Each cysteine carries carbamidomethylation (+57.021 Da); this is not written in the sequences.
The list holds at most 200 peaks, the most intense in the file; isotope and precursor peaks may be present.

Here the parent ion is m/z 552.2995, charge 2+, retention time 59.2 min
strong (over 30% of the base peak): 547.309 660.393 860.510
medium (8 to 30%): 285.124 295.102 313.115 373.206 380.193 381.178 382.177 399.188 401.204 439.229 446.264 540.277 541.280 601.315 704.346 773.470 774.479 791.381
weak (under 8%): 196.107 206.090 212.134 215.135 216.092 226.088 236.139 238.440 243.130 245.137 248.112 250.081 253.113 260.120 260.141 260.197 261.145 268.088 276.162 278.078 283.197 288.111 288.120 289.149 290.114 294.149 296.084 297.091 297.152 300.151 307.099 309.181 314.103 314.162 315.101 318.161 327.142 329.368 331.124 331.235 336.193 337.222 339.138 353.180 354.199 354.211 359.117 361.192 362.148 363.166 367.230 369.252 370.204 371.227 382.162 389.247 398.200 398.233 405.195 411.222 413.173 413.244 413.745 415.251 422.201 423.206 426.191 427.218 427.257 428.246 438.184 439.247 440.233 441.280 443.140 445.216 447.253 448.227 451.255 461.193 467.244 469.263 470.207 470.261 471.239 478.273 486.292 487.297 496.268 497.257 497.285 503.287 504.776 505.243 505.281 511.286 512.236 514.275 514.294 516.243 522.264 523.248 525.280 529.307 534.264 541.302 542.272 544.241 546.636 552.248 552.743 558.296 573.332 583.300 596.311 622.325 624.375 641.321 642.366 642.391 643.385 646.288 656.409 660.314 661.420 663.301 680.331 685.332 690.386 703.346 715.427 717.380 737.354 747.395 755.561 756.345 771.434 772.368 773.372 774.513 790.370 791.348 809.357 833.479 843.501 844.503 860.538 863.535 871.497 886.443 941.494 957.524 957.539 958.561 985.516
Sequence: ENSLLTGELK
Probability: 0.99
Alternatives: none
PTMs: none
Elemental formula: C47H82N12O18
Calculated monoisotopic mass: 1102.5870 Da
Precursor mass error: -2.3 ppm
Share of listed intensity explained: 39%
Cleavages seen: 7 of 9
Protein: Tripeptidyl-peptidase 2 homolog (tpp2, Q9UT05)
Protein positions: 966-975
Organism: Schizosaccharomyces pombe
Fragment ions: 260.197 = y_2 | 389.247 = y_3 | 446.264 = y_4 | 547.309 = y_5 | 660.393 = y_6 | 773.470 = y_7 | 860.510 = y_8 | 331.124 = b_3 | 371.227 = y_3-H2O | 428.246 = y_4-H2O | 529.307 = y_5-H2O | 642.391 = y_6-H2O | 957.539 = y_9-NH3 | 313.115 = b_3-H2O | 314.103 = b_3-NH3 | 426.191 = b_4-H2O | 540.277 = b_5-NH3 | 641.321 = b_6-NH3 | 288.120 = internal TGE | 401.204 = internal LTGE

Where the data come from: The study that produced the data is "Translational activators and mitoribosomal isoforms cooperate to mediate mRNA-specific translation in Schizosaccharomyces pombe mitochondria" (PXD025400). Organism of origin: Schizosaccharomyces pombe 927. The study identifies translational activators (Cbp7, Cbp8) and partners controlling Cytb and Cox1 synthesis in fission yeast mitochondria. cMyc-tagged Cbp7, Mrh5 and Ppr4 were immunoprecipitated from mitochondrial extracts, with an untagged wild type as control, and co-purifying proteins were identified by LC-MS/MS. Sample conditions: material: mitochondria; extract: anti-cMyc immunoprecipitate. The sample was digested using trypsin. Acquisition was done on timsTOF Pro.